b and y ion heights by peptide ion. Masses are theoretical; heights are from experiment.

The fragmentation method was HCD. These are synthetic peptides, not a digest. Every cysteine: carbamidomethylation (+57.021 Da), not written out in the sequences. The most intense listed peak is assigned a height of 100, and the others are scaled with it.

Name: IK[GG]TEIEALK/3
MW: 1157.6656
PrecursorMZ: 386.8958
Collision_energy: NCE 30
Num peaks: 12
147.1128 100 y1
260.1969 52 y2
331.2340 67 y3
356.2292 23 b2
457.2769 18 b3
460.2766 92 y4
523.2980 6 y8++
573.3607 52 y5
586.3195 83 b4
699.4036 10 b5
702.4033 18 y6
803.4509 29 y7

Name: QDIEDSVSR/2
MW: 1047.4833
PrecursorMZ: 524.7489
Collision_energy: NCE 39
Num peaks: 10
175.1190 39 y1
244.0928 24 b2
262.1510 22 y2
357.1768 2 b3
361.2194 8 y3
448.2514 100 y4
563.2784 69 y5
692.3210 68 y6
805.4050 38 y7
920.4319 19 y8

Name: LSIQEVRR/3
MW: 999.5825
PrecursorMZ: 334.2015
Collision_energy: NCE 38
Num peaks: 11
175.1190 100 y1
201.1234 17 b2
215.6479 14 y3++
280.1692 3 y4++
344.1985 16 y5++
400.7405 18 y6++
430.2885 6 y3
444.2565 39 y7++
559.3311 6 y4
670.3770 44 b6
687.3896 11 y5

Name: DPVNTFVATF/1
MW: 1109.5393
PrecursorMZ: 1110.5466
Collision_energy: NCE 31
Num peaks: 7
213.0870 34 b2
312.1554 41 b3
426.1983 67 b4
527.2460 100 b5
674.3144 81 b6
773.3828 32 b7
844.4199 31 b8